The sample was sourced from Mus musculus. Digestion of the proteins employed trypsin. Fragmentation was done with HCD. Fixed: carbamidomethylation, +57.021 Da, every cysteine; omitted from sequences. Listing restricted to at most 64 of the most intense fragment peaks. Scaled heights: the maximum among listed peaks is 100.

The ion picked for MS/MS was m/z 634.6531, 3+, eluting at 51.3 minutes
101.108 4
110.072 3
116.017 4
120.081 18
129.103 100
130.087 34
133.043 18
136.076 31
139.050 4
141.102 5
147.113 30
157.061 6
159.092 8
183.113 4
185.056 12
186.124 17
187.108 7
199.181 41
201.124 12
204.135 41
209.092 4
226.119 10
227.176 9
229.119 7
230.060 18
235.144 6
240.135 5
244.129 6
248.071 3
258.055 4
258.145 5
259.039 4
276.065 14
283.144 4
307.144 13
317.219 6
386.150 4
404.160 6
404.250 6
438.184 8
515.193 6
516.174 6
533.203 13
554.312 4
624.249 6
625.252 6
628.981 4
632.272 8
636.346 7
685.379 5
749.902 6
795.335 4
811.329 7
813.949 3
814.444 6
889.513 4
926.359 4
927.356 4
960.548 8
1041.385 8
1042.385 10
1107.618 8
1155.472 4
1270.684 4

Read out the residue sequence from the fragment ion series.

For precursor m/z 634.6531 and charge 3+: neutral mass 1900.937 Da.

The y-ion series, read from the C-terminus, with a start of 19.018 (water plus a proton):
y1 147.113: +128.095 = K
y2 204.135: +57.022 = G
y3 317.219: +113.084 = L/I
y4 404.250: +87.031 = S
y 889.513: +485.263 = an unresolved gap
y 960.548: +71.035 = A
y 1107.618: +147.070 = F
y 1270.684: +163.066 = Y
Difference between MH+ and the last y ion: 631.26 = an unresolved gap

In the b series, reading runs from the N-terminus and begins at a proton (1.007):
b2 276.065: +275.058 = a mass that would fit C(+57.02) + D
b3 404.160: +128.095 = K
b4 533.203: +129.043 = E
b5 632.272: +99.069 = V
b6 795.335: +163.063 = Y

What the steps support is [275.058 Da]KEVYFA[485.263 Da]SLGK; they leave the rest open. L = Leu or Ile.

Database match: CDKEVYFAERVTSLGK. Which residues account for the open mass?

The gap of 275.058 is C(cam)D, calculated 275.058.
The gap of 485.263 is ERVT, calculated 485.260.
The whole peptide comes to 1900.935 Da, against 1900.937 measured.

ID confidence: 0.99
Marked peaks:
mz,ion
129.103,y(1)-H2O
204.135,y(2)
130.087,y(1)-NH3
136.076,imm. Y
147.113,y(1)
120.081,imm. F
133.043,a(1)
186.124,y(2)-H2O
276.065,b(2)
533.203,b(4)
201.124,internal-VT
632.272,b(5)
1107.618,y(10)
960.548,y(9)
187.108,y(2)-NH3
229.119,internal-EV
515.193,b(4)-H2O
404.160,b(3)
749.902,y(13) 2+
516.174,b(4)-NH3
244.129,internal-DK
814.444,y(14) 2+ 13C
404.250,y(4)
317.219,y(3)
685.379,y(12) 2+
240.135,internal-KE-H2O
258.145,internal-KE
554.312,y(10) 2+
386.150,b(3)-H2O
795.335,b(6)
628.981,prec-NH3 3+
1270.684,y(11)
183.113,internal-VT-H2O
258.055,b(2)-H2O
889.513,y(8)
101.108,imm. K
813.949,y(14) 2+
248.071,a(2)